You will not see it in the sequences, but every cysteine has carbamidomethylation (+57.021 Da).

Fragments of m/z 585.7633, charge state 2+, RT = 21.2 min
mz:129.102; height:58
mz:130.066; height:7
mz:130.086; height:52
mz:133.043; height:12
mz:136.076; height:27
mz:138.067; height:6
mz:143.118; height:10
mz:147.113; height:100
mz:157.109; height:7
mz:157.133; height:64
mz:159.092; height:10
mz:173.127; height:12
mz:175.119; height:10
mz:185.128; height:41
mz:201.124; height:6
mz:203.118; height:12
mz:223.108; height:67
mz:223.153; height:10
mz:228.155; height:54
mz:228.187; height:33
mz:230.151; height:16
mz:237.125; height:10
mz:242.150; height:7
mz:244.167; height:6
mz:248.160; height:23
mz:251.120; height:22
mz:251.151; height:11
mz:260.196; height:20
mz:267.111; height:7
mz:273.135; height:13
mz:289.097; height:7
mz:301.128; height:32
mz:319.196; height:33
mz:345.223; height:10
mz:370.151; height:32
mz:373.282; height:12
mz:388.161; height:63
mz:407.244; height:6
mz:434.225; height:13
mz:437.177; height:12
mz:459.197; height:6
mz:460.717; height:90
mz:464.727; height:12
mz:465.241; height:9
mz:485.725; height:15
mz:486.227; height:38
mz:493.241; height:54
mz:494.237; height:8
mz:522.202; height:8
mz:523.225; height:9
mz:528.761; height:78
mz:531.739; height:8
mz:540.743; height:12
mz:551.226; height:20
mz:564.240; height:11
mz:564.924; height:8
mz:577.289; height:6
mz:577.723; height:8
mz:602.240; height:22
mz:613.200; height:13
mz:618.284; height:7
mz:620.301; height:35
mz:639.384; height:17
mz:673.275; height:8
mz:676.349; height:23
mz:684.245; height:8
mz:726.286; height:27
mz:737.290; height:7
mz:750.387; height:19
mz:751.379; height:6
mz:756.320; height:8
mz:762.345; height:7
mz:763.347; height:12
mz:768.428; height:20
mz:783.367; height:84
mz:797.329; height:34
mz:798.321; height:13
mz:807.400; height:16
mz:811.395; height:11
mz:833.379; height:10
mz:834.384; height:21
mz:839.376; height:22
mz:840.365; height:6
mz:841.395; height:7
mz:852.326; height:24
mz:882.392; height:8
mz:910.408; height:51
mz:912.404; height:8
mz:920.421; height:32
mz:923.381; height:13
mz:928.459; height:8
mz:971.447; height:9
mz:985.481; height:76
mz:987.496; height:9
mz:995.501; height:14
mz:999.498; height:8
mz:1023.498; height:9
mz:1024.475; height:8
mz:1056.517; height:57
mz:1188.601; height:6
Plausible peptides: {"SYHYWDATK": "99%"}
Modified residues: none
Molecular formula: C55H71N13O16
Intensity explained: 38%
Bond coverage: 7 of 8
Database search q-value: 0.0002
Neutral mass: 1169.512 Da
Ions assigned:
147.113  y1
248.160  y2
319.196  y3
434.225  y4
620.301  y5
783.367  y6
920.421  y7
460.717  y7++
388.161  b3
551.226  b4
852.326  b6
923.381  b7
129.102  y1-H2O
130.086  y1-NH3
230.151  y2-H2O
370.151  b3-H2O
267.111  b4-H2O++
223.108  a2
602.240  int HYWD
136.076  imm(Y)
159.092  imm(W)
Probably co-isolated: IAGCEHELLK (2+), giving b2 185.128, b3 242.150, y2 260.196, y3 373.282, y5 639.384, y6 768.428, b7 797.329, b8 910.408, y7 928.459, y8 985.481, b9 1023.498, y9 1056.517

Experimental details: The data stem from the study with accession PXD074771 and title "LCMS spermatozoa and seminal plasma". The specimen is from Equus caballus. Protein cleavage by trypsin. The mass spectrometer used was Q Exactive HF, with HCD as the fragmentation method.